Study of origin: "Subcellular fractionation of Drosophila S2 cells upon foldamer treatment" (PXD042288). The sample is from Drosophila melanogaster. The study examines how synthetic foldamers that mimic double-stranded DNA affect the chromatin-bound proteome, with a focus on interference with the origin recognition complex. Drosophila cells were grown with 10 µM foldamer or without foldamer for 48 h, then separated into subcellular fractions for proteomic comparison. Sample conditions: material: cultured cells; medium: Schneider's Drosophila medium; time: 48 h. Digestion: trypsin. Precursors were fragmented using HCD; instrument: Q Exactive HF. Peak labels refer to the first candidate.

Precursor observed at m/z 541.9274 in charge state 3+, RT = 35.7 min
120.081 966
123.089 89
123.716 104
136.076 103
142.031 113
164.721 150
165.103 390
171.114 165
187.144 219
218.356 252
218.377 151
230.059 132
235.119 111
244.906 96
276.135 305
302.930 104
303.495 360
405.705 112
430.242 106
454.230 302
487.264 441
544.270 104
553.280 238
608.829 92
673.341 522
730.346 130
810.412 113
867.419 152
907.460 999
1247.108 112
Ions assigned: y4 at 430.242 | y5 at 487.264 | y6 at 673.341 | y7 at 810.412 | y7++ at 405.705 | y8 at 907.460 | y8++ at 454.230 | y10++ at 553.280 | b2 at 276.135 | y10-H2O++ at 544.270 | y13-NH3++ at 730.346 | internal PH at 235.119 | immonium F at 120.081
Peptide call: FQENPTPHWGPGTR (99%)
PTMs: none
Monoisotopic mass: 1622.7590 Da
Error: +0.9 ppm
Protein's organism: Drosophila melanogaster
Order not fixed by the main ion series: F1-Q2, E3-N4, P5-T6, P11-R14